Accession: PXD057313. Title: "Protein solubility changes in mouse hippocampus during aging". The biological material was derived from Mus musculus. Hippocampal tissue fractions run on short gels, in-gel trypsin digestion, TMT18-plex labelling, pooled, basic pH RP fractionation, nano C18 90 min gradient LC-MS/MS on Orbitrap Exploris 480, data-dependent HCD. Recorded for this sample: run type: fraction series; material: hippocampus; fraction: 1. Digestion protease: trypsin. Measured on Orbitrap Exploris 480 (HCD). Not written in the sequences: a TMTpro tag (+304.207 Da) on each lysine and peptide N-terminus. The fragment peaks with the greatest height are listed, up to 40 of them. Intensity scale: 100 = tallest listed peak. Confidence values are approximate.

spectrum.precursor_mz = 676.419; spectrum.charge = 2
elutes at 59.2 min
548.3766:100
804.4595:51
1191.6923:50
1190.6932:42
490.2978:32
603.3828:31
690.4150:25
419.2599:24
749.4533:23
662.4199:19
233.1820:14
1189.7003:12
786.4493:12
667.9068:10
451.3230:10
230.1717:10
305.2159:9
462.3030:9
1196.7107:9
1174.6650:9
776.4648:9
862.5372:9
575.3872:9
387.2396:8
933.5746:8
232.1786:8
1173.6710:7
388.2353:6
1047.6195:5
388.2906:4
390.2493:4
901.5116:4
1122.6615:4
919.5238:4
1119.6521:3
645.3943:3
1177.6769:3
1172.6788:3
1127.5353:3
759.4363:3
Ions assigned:
whole tag 305.2159
b1 419.2599
y1 451.3230
a2 462.3030
b2 490.2978
y2 548.3766
a3 575.3872
b3 603.3828
y3-NH3 645.3943
y3 662.4199
precursor-NH3++ 667.9068
b4 690.4150
y4 749.4533
a5 776.4648
b5-H2O 786.4493
b5 804.4595
y5 862.5372
b6 901.5116
y6 933.5746
Putative peptide: NALSNPK (secure)
Modified residues: only the fixed ones; Molecular formula: C47[13C]14H104N12[15N]4O17; Monoisotopic mass: 1350.8116 Da; Cleavages seen: 6 of 6; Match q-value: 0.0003; Species: Mus musculus; Stretches of unproven order: none